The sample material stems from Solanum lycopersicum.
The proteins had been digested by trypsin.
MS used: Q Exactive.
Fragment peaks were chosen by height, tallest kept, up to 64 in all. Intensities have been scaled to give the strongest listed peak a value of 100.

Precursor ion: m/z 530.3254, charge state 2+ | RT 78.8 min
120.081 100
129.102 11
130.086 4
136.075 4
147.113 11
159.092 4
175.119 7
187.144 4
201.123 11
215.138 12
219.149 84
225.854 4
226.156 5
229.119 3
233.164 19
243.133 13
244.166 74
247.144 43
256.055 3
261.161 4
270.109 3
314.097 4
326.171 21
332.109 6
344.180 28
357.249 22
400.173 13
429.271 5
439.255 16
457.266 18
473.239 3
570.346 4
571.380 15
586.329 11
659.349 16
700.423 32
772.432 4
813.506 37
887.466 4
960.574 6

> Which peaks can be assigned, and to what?
147.113 -> y1 +K; 244.166 -> y2 +P; 357.249 -> y3 +L; 571.380 -> y5 +TI; 700.423 -> y6 +E; 813.506 -> y7 +I; 960.574 -> y8 +F; 247.144 -> b2 +VF; 129.102 -> y1-H2O; 130.086 -> y1-NH3; 226.156 -> y2-H2O; 219.149 -> a2; 187.144 -> int. TI-CO; 215.138 -> int. TI; 233.164 -> int. FI-CO; 243.133 -> int. IE; 261.161 -> int. FI; 326.171 -> int. IET-H2O; 344.180 -> int. IET; 457.266 -> int. IETI; 120.081 -> imm F

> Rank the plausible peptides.
VFIETILPK - confident